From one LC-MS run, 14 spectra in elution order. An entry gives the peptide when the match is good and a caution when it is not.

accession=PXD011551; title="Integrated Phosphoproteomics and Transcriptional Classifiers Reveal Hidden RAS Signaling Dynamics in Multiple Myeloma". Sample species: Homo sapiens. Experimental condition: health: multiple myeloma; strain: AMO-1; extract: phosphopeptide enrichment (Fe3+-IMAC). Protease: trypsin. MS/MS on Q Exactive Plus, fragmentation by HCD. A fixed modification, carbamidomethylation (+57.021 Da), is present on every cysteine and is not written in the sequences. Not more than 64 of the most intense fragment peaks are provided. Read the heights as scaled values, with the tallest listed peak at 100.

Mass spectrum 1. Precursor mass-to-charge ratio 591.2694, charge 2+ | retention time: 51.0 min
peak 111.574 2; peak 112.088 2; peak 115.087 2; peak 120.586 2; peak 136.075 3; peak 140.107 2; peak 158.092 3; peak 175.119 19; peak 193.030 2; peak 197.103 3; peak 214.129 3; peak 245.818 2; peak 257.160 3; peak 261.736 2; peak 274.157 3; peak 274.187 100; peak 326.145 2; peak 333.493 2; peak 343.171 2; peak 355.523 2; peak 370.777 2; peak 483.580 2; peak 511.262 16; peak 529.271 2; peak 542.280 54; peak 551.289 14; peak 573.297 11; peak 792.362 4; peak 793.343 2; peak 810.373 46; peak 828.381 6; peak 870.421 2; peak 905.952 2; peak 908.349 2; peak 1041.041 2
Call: GREVS[+79.9663]PSDVR [98%]
Monoisotopic mass: 1180.5238 Da
Share of listed intensity explained: 82%
Peak assignments: 175.119 = y1 | 274.187 = y2 | 573.297 = y5 | 214.129 = b2 | 343.171 = b3 | 908.349 = b8 | 158.092 = y1-NH3 | 257.160 = y2-NH3 | 870.421 = y8-H3PO4 | 197.103 = b2-NH3 | 326.145 = b3-NH3 | 511.262 = b5-H3PO4 | 810.373 = b8-H3PO4 | 542.280 = prec-H3PO4(2+) | 112.088 = imm. R-NH3

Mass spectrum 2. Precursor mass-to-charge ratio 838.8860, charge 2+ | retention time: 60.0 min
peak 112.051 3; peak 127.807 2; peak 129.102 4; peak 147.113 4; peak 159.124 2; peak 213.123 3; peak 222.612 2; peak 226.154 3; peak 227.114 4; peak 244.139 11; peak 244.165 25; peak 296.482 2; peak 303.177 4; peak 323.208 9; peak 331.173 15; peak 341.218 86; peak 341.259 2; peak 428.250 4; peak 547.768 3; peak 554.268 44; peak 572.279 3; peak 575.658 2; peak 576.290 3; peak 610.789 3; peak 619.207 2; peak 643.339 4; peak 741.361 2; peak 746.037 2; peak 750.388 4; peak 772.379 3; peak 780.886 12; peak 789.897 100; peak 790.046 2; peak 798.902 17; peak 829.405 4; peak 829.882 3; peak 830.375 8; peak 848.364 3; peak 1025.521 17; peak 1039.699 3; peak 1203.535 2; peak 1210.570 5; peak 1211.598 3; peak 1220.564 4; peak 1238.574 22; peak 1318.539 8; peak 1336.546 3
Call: SRSPGS[+79.9663]PVGEGTGSPPK [98%]
Monoisotopic mass: 1675.7567 Da
Share of listed intensity explained: 83%
Peak assignments: 147.113 = y1 | 244.165 = y2 | 341.218 = y3 | 428.250 = y4 | 643.339 = y7 | 772.379 = y8 | 829.405 = y9 | 1025.521 = y11 | 244.139 = b2 | 331.173 = b3 | 848.364 = b8 | 1336.546 = b14 | 129.102 = y1-H2O | 226.154 = y2-H2O | 323.208 = y3-H2O | 576.290 = y13-H3PO4(2+) | 227.114 = b2-NH3 | 554.268 = b6-H3PO4 | 750.388 = b8-H3PO4 | 547.768 = b12-H3PO4(2+) | 1238.574 = b14-H3PO4 | 1318.539 = b14-H2O | 303.177 = a3 | 789.897 = prec-H3PO4(2+) | 829.882 = prec-H2O(2+) | 830.375 = prec-NH3(2+)

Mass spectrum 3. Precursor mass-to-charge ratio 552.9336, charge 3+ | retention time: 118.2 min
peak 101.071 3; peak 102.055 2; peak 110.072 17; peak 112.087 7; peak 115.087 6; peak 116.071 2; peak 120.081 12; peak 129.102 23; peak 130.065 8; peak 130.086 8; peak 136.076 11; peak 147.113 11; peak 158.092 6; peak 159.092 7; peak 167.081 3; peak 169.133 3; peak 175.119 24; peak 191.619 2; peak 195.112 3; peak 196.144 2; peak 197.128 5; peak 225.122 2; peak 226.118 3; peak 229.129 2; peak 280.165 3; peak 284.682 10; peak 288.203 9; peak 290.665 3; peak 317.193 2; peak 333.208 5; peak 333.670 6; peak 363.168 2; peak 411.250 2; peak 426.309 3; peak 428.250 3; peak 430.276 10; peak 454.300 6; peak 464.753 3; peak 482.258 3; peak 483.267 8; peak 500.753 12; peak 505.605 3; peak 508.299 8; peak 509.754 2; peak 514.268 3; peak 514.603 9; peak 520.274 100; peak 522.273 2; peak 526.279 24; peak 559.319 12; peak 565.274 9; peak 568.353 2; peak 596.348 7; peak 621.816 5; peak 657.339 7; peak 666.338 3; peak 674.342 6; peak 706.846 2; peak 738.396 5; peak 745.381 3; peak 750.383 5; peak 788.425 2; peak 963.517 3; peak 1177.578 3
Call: RS[+79.9663]RPTSFADELAAR [90%]
Monoisotopic mass: 1655.7781 Da
Share of listed intensity explained: 47%
Peak assignments: 175.119 = y1 | 317.193 = y3 | 430.276 = y4 | 559.319 = y5 | 280.165 = y5(2+) | 674.342 = y6 | 745.381 = y7 | 1177.578 = y11 | 158.092 = y1-NH3 | 229.129 = y2-NH3 | 191.619 = b3-H3PO4(2+) | 290.665 = b5-H3PO4(2+) | 500.753 = b9-H3PO4(2+) | 565.274 = b10-H3PO4(2+) | 621.816 = b11-H3PO4(2+) | 657.339 = b12-H3PO4(2+) | 520.274 = prec-H3PO4(3+) | 102.055 = imm. E | 112.087 = imm. R-NH3 | 120.081 = imm. F

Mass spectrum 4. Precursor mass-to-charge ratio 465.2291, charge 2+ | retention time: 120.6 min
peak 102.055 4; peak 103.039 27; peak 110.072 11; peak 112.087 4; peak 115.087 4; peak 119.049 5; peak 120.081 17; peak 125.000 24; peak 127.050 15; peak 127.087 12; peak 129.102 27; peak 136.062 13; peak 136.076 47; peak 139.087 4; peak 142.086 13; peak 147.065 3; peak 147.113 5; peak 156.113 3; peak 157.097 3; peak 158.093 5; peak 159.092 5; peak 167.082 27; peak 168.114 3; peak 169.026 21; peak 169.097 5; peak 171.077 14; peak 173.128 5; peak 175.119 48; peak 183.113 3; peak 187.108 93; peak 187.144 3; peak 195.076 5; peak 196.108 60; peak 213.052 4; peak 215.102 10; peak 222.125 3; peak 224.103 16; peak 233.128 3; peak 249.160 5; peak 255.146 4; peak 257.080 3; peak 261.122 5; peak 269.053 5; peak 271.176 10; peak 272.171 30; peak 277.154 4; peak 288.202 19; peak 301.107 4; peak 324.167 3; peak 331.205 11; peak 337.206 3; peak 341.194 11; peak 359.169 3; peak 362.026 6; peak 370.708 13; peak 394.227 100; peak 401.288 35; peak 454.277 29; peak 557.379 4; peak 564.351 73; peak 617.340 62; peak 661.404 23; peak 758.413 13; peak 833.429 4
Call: TS[+79.9663]PYILR [90%] / T[+79.9663]SPYILR [5%]
Localization is not certain.
Monoisotopic mass: 928.4419 Da
Share of listed intensity explained: 28%
Peak assignments, assuming the first: 175.119 = y1 | 288.202 = y2 | 401.288 = y3 | 564.351 = y4 | 661.404 = y5 | 331.205 = y5(2+) | 269.053 = b2 | 158.093 = y1-NH3 | 271.176 = y2-NH3 | 171.077 = b2-H3PO4 | 112.087 = imm. R-NH3 | 136.076 = imm. Y

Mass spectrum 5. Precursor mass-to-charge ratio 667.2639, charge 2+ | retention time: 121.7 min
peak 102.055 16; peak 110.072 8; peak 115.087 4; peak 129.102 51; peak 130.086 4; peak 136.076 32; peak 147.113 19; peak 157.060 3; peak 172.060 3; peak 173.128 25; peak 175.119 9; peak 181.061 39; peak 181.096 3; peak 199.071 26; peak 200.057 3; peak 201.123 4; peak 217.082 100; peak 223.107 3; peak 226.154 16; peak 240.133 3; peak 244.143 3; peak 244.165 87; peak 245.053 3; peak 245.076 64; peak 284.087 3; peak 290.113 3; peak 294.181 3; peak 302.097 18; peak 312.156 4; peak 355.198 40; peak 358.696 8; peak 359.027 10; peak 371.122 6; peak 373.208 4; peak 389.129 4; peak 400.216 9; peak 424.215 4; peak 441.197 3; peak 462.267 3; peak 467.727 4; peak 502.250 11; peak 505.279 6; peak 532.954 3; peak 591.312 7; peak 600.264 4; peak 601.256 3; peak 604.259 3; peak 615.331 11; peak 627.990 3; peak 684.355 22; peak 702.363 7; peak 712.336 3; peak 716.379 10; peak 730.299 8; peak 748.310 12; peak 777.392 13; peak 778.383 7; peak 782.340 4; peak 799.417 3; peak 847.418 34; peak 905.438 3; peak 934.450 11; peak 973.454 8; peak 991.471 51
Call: DEGSYS[+79.9663]LEEPK [99%]
Monoisotopic mass: 1332.5123 Da
Share of listed intensity explained: 68%
Peak assignments: 147.113 = y1 | 244.165 = y2 | 373.208 = y3 | 502.250 = y4 | 615.331 = y5 | 782.340 = y6 | 245.076 = b2 | 302.097 = b3 | 389.129 = b4 | 129.102 = y1-H2O | 130.086 = y1-NH3 | 226.154 = y2-H2O | 355.198 = y3-H2O | 684.355 = y6-H3PO4 | 847.418 = y7-H3PO4 | 424.215 = y7-H3PO4(2+) | 934.450 = y8-H3PO4 | 467.727 = y8-H3PO4(2+) | 991.471 = y9-H3PO4 | 284.087 = b3-H2O | 371.122 = b4-H2O | 217.082 = a2 | 102.055 = imm. E | 136.076 = imm. Y

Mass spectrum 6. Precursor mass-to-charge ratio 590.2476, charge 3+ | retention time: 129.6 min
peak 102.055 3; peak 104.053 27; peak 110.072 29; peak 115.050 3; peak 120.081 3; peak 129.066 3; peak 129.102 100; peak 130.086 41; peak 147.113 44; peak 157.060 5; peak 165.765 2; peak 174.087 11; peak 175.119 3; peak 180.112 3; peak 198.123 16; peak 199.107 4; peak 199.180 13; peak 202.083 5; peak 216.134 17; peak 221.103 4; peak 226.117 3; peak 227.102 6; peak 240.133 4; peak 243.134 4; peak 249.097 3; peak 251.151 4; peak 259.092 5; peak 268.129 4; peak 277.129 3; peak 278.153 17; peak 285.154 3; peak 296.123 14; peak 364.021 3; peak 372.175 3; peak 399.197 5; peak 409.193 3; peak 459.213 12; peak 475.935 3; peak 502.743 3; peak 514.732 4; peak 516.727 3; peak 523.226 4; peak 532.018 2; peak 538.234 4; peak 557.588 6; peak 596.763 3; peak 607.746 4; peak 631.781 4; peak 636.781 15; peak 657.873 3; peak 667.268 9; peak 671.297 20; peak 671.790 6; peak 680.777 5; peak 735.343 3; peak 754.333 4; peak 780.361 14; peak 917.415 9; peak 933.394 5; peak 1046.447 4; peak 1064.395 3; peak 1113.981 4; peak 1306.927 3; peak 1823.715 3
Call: NSKS[+79.9663]PEEHLEEMMK [99%]
Monoisotopic mass: 1767.7209 Da
Share of listed intensity explained: 79%
Peak assignments: 147.113 = y1 | 278.153 = y2 | 409.193 = y3 | 538.234 = y4 | 667.268 = y5 | 780.361 = y6 | 917.415 = y7 | 459.213 = y7(2+) | 1046.447 = y8 | 636.781 = y10(2+) | 202.083 = b2 | 680.777 = b11(2+) | 129.102 = y1-H2O | 130.086 = y1-NH3 | 514.732 = y8-H2O(2+) | 671.297 = y11-H3PO4(2+) | 735.343 = y12-H3PO4(2+) | 399.197 = b4-H3PO4 | 754.333 = b7-H3PO4 | 502.743 = b9-H3PO4(2+) | 607.746 = b10-NH3(2+) | 631.781 = b11-H3PO4(2+) | 174.087 = a2 | 557.588 = prec-H3PO4(3+) | 198.123 = internal SK-H2O | 199.107 = internal PE-CO | 216.134 = internal SK | 227.102 = internal PE | 243.134 = internal LE | 251.151 = internal HL | 259.092 = internal EE | 372.175 = internal LEE | 102.055 = imm. E | 104.053 = imm. M | 110.072 = imm. H

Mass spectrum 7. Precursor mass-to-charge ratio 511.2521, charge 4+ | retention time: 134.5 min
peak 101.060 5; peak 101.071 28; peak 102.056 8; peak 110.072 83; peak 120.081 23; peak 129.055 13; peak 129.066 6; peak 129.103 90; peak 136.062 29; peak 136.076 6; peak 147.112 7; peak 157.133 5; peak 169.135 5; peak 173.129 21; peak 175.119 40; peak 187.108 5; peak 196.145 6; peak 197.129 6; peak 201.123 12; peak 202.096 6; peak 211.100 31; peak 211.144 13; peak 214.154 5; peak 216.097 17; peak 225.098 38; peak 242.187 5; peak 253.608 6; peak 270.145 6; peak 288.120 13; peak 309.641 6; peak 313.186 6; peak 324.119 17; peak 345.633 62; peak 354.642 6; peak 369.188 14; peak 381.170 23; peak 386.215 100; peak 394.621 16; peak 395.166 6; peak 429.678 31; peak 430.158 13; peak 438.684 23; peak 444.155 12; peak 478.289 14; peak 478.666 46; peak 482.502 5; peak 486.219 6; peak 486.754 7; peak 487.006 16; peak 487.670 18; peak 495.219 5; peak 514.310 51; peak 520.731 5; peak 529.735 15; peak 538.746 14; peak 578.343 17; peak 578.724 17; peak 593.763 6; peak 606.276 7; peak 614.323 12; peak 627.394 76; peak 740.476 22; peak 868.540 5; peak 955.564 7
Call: HSSHGS[+79.9663]DVSLSQILKPNR [80%] / HSS[+79.9663]HGSDVSLSQILKPNR [15%]
Localization is not certain.
Peak assignments, assuming the first: 175.119 = y1 | 386.215 = y3 | 514.310 = y4 | 627.394 = y5 | 740.476 = y6 | 868.540 = y7 | 955.564 = y8 | 478.289 = y8(2+) | 578.343 = y10(2+) | 225.098 = b2 | 253.608 = b5(2+) | 394.621 = b7(2+) | 444.155 = b8(2+) | 487.670 = b9(2+) | 369.188 = y3-NH3 | 288.120 = b6-H3PO4(2+) | 345.633 = b7-H3PO4(2+) | 395.166 = b8-H3PO4(2+) | 438.684 = b9-H3PO4(2+) | 478.666 = b9-H2O(2+) | 495.219 = b10-H3PO4(2+) | 538.746 = b11-H3PO4(2+) | 578.724 = b11-H2O(2+) | 486.754 = prec-H3PO4(4+) | 173.129 = internal SL-CO | 187.108 = internal VS | 201.123 = internal SL | 216.097 = internal SQ | 242.187 = internal LK | 101.071 = imm. Q | 110.072 = imm. H

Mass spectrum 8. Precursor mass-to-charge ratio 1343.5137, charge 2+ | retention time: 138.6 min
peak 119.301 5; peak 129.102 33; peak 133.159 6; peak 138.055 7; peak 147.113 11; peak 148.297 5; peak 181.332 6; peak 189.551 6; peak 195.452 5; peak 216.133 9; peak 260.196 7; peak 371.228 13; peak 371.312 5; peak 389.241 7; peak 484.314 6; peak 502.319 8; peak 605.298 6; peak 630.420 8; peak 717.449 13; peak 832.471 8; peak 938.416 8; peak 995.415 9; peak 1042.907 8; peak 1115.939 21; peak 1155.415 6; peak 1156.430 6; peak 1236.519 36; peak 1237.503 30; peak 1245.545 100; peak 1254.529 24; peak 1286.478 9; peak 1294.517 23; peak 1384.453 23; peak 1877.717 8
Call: [-17.0265]-QNGSNDS[+79.9663]DRYS[+79.9663]DNEEDSKIELK [45%] / [-17.0265]-QNGSNDSDRY[+79.9663]S[+79.9663]DNEEDSKIELK [15%] / [-17.0265]-QNGSNDS[+79.9663]DRY[+79.9663]SDNEEDSKIELK [15%] / [-17.0265]-QNGS[+79.9663]NDSDRYS[+79.9663]DNEEDSKIELK [5%]
Localization is not certain.
Peak assignments, assuming the first: 147.113 = y1 | 260.196 = y2 | 389.241 = y3 | 502.319 = y4 | 630.420 = y5 | 717.449 = y6 | 832.471 = y7 | 129.102 = y1-H2O | 371.228 = y3-H2O | 484.314 = y4-H2O | 995.415 = y16-H3PO4(2+) | 1384.453 = b12-H3PO4 | 1294.517 = prec-H3PO4(2+)

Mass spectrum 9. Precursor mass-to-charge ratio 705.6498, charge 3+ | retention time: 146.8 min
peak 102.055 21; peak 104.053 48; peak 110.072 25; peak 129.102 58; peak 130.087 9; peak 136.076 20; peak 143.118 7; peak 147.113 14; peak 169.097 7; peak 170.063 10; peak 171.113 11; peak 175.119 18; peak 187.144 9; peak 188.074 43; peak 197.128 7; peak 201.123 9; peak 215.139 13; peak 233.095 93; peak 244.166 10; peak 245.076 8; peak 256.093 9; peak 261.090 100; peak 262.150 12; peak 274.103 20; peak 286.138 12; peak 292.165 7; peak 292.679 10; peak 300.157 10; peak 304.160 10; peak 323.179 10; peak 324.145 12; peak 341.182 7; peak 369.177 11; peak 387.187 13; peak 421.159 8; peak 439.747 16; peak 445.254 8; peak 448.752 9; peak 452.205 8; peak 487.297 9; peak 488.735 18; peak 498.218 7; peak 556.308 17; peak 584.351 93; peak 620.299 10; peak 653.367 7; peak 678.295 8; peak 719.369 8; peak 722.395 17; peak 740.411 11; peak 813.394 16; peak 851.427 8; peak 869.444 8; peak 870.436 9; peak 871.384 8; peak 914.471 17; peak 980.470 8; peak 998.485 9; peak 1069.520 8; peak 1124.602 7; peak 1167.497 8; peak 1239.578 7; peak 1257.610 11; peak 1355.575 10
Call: MEIGDTLSTAEESS[+79.9663]PPKSR [90%] / MEIGDTLSTAEES[+79.9663]SPPKSR [5%]
Localization is not certain.
Monoisotopic mass: 2113.9239 Da
Share of listed intensity explained: 57%
Peak assignments, assuming the first: 175.119 = y1 | 262.150 = y2 | 487.297 = y4 | 584.351 = y5 | 292.679 = y5(2+) | 1167.497 = y10 | 1355.575 = y12 | 678.295 = y12(2+) | 871.384 = y16(2+) | 261.090 = b2 | 653.367 = y6-H3PO4 | 740.411 = y7-H3PO4 | 869.444 = y8-H3PO4 | 998.485 = y9-H3PO4 | 1069.520 = y10-H3PO4 | 1257.610 = y12-H3PO4 | 233.095 = a2 | 143.118 = internal IG-CO | 171.113 = internal IG | 187.144 = internal TL-CO | 197.128 = internal TL-H2O | 201.123 = internal LS | 215.139 = internal TL | 256.093 = internal GDT-H2O | 274.103 = internal GDT | 286.138 = internal IGD | 300.157 = internal EIG | 387.187 = internal IGDT | 102.055 = imm. E | 104.053 = imm. M

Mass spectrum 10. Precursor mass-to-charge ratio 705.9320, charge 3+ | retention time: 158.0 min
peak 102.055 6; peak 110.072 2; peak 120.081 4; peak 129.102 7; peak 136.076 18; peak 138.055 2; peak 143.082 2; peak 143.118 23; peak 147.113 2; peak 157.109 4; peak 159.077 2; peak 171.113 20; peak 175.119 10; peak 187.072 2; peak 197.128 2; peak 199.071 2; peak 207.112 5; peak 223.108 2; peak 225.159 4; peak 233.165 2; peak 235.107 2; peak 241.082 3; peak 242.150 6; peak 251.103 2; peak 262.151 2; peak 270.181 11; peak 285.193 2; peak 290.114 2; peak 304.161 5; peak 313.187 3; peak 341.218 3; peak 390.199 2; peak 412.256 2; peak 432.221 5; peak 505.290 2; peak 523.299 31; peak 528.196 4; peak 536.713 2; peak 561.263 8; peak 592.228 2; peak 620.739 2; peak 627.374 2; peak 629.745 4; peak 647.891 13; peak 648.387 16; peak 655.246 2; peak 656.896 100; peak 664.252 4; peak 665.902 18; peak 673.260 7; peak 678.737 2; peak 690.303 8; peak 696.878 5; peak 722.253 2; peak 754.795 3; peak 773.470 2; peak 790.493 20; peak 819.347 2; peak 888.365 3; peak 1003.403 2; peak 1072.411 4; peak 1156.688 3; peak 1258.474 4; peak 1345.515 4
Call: GLVAAYSGES[+79.9663]DS[+79.9663]EEEQER [60%] / GLVAAYS[+79.9663]GESDS[+79.9663]EEEQER [30%] / GLVAAYS[+79.9663]GES[+79.9663]DSEEEQER [5%]
Localization is not certain.
Peak assignments, assuming the first: 175.119 = y1 | 304.161 = y2 | 432.221 = y3 | 561.263 = y4 | 690.303 = y5 | 819.347 = y6 | 171.113 = b2 | 270.181 = b3 | 341.218 = b4 | 412.256 = b5 | 157.109 = y1-H2O | 888.365 = y7-H3PO4 | 1003.403 = y8-H3PO4 | 678.737 = y11-H3PO4(2+) | 722.253 = y12-H3PO4(2+) | 143.118 = a2 | 242.150 = internal VAA | 102.055 = imm. E | 136.076 = imm. Y

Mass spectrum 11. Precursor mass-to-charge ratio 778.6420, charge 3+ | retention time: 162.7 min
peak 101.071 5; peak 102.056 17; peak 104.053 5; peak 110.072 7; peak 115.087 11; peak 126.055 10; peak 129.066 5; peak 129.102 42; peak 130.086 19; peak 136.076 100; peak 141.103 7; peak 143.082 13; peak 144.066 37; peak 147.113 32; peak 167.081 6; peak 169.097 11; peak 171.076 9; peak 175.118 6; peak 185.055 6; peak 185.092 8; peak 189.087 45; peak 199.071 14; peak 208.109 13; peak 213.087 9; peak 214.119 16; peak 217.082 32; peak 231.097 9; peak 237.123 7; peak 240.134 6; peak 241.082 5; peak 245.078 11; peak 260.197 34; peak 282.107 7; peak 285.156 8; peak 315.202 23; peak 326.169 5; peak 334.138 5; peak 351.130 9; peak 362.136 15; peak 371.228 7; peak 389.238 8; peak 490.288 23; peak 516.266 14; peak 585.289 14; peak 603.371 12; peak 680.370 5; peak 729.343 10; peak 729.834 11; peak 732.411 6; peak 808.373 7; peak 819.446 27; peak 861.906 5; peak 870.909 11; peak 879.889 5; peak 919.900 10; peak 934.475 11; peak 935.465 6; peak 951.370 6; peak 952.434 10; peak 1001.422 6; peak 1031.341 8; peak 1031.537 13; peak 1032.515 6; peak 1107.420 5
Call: DTYSDRS[+79.9663]GSSS[+79.9663]PDSEITELK [25%] / DTYSDRSGS[+79.9663]SS[+79.9663]PDSEITELK [15%] / DTYS[+79.9663]DRSGSSS[+79.9663]PDSEITELK [10%] / DTYSDRS[+79.9663]GSS[+79.9663]SPDSEITELK [10%]
Localization is not certain.
Peak assignments, assuming the first: 147.113 = y1 | 260.197 = y2 | 389.238 = y3 | 490.288 = y4 | 603.371 = y5 | 732.411 = y6 | 819.446 = y7 | 934.475 = y8 | 516.266 = y9(2+) | 217.082 = b2 | 129.102 = y1-H2O | 130.086 = y1-NH3 | 371.228 = y3-H2O | 199.071 = b2-H2O | 362.136 = b3-H2O | 1031.341 = b9-H2O | 189.087 = a2 | 185.092 = internal PD-CO | 213.087 = internal PD | 231.097 = internal TE | 102.056 = imm. E | 136.076 = imm. Y

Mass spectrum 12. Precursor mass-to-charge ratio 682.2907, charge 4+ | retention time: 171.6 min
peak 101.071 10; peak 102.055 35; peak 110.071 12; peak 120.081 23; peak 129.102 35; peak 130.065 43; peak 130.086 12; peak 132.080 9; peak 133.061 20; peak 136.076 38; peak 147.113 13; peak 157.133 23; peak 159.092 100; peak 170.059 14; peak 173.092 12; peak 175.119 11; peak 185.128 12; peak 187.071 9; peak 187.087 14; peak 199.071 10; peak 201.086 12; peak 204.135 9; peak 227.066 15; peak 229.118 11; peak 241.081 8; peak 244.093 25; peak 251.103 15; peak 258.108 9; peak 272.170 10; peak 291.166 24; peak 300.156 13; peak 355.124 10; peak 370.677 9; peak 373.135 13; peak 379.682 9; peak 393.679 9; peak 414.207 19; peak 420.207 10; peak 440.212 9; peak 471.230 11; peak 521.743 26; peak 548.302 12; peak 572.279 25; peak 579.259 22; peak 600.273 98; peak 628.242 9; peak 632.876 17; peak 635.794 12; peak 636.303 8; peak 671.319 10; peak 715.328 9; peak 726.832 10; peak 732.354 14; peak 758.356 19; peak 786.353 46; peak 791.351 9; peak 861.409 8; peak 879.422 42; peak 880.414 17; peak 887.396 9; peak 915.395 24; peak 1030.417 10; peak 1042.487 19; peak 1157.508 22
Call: GRAEGEWEDQEALDYFS[+79.9663]DKESGK [99%]
Monoisotopic mass: 2725.1181 Da
Share of listed intensity explained: 77%
Peak assignments: 147.113 = y1 | 204.135 = y2 | 291.166 = y3 | 420.207 = y4 | 548.302 = y5 | 628.242 = y10(2+) | 414.207 = b4 | 471.230 = b5 | 600.273 = b6 | 786.353 = b7 | 393.679 = b7(2+) | 915.395 = b8 | 1030.417 = b9 | 129.102 = y1-H2O | 130.086 = y1-NH3 | 732.354 = y7-H3PO4 | 879.422 = y8-H3PO4 | 440.212 = y8-H3PO4(2+) | 1042.487 = y9-H3PO4 | 521.743 = y9-H3PO4(2+) | 1157.508 = y10-H3PO4 | 579.259 = y10-H3PO4(2+) | 635.794 = y11-H3PO4(2+) | 671.319 = y12-H3PO4(2+) | 572.279 = a6 | 758.356 = a7 | 887.396 = a8 | 157.133 = internal AL-CO | 173.092 = internal AE-CO | 185.128 = internal AL | 187.071 = internal EG | 201.086 = internal AE | 229.118 = internal LD | 244.093 = internal DQ | 258.108 = internal QE | 300.156 = internal ALD | 355.124 = internal EDQ-H2O | 373.135 = internal EDQ | 101.071 = imm. Q | 102.055 = imm. E | 120.081 = imm. F | 136.076 = imm. Y | 159.092 = imm. W

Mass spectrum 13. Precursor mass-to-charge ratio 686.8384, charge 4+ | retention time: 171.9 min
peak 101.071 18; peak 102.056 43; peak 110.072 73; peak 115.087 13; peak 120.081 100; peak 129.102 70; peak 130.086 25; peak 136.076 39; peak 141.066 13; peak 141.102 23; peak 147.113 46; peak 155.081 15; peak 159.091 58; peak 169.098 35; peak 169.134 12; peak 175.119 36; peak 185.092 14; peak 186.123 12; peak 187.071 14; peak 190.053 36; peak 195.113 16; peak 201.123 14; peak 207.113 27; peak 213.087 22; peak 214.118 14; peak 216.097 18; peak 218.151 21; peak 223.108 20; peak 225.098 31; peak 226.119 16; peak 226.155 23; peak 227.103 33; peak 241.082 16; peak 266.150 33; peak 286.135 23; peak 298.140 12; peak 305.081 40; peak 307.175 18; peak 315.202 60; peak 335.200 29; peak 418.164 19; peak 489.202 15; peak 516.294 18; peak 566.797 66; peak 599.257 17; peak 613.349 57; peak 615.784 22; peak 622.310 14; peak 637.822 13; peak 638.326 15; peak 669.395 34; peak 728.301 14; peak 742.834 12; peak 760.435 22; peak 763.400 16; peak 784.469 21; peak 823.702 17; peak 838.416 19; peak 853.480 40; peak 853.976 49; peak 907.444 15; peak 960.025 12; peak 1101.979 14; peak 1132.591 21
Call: HSSAS[+79.9663]FENVWLRPGELGGAPKEPAK [55%] / HSS[+79.9663]ASFENVWLRPGELGGAPKEPAK [30%] / HS[+79.9663]SASFENVWLRPGELGGAPKEPAK [5%]
Localization is not certain.
Peak assignments, assuming the first: 147.113 = y1 | 218.151 = y2 | 315.202 = y3 | 669.395 = y6 | 335.200 = y6(2+) | 760.435 = y15(2+) | 853.480 = y16(2+) | 960.025 = y18(2+) | 225.098 = b2 | 129.102 = y1-H2O | 130.086 = y1-NH3 | 201.123 = y2-NH3 | 1132.591 = y21-H3PO4(2+) | 599.257 = b6-H3PO4 | 728.301 = b7-H3PO4 | 226.119 = internal GAP | 298.140 = internal EPA | 102.056 = imm. E | 110.072 = imm. H | 120.081 = imm. F | 159.091 = imm. W | 853.976 = y16(2+)+i

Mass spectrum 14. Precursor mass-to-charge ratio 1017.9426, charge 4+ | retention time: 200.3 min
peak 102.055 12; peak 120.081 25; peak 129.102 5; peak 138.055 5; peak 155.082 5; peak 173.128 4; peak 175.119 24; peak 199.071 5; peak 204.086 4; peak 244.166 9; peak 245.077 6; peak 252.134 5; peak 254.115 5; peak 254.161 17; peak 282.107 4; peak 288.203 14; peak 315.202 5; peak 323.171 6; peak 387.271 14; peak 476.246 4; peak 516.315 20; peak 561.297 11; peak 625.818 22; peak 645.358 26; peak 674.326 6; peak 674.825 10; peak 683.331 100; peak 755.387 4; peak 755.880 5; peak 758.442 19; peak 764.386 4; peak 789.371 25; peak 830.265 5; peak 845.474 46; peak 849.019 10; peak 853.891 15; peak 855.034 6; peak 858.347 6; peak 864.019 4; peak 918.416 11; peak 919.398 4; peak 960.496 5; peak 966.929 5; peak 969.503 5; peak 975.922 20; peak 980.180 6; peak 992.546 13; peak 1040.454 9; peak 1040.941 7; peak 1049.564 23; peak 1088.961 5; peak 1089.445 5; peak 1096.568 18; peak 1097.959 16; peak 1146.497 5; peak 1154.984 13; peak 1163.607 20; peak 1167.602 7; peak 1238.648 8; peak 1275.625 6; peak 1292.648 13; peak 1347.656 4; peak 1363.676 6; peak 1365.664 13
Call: RPWRPEEAVEDPDEEDEDNTS[+79.9663]EAENGFSLEEVLR [65%] / RPWRPEEAVEDPDEEDEDNT[+79.9663]SEAENGFSLEEVLR [30%]
Localization is not certain.
Peak assignments, assuming the first: 175.119 = y1 | 288.203 = y2 | 387.271 = y3 | 516.315 = y4 | 645.358 = y5 | 758.442 = y6 | 845.474 = y7 | 992.546 = y8 | 1049.564 = y9 | 1163.607 = y10 | 1292.648 = y11 | 1363.676 = y12 | 254.161 = b2 | 476.246 = b7(2+) | 561.297 = b9(2+) | 625.818 = b10(2+) | 1365.664 = b11 | 683.331 = b11(2+) | 789.371 = b13(2+) | 853.891 = b14(2+) | 918.416 = b15(2+) | 975.922 = b16(2+) | 1040.454 = b17(2+) | 1097.959 = b18(2+) | 1154.984 = b19(2+) | 1275.625 = y11-NH3 | 1347.656 = b11-H2O | 674.326 = b11-H2O(2+) | 674.825 = b11-NH3(2+) | 966.929 = b16-H2O(2+) | 1088.961 = b18-H2O(2+) | 1089.445 = b18-NH3(2+) | 245.077 = internal ED | 102.055 = imm. E | 120.081 = imm. F